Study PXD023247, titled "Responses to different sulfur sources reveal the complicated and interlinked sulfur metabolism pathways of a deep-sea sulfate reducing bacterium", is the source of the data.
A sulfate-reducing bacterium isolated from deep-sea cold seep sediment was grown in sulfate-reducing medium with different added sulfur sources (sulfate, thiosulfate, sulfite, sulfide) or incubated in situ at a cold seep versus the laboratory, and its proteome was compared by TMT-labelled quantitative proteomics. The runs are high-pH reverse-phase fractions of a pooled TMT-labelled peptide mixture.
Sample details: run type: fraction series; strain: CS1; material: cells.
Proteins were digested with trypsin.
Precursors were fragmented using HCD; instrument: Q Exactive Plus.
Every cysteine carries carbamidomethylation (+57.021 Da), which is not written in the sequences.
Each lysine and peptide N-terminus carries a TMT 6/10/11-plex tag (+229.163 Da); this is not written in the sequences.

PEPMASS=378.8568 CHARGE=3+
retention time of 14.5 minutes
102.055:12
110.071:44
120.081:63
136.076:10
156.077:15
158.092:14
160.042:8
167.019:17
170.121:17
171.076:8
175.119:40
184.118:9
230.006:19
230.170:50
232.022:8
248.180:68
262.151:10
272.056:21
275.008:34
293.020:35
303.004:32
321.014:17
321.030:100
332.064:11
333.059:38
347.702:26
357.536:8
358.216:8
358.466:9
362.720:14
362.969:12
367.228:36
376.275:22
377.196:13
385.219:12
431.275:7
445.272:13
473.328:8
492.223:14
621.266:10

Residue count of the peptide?
It has 7 residues.

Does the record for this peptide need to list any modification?
No, none.

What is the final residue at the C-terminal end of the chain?
Arginine (R)

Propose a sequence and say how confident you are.
  HFEDAMR (confidence 99%)

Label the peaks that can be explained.
102.055 -> imm. E; 110.071 -> imm. H; 120.081 -> imm. F; 158.092 -> y1-NH3; 175.119 -> y1; 184.118 -> b1^2; 230.170 -> intact tag; 367.228 -> b1; 377.196 -> y3; 492.223 -> y4; 621.266 -> y5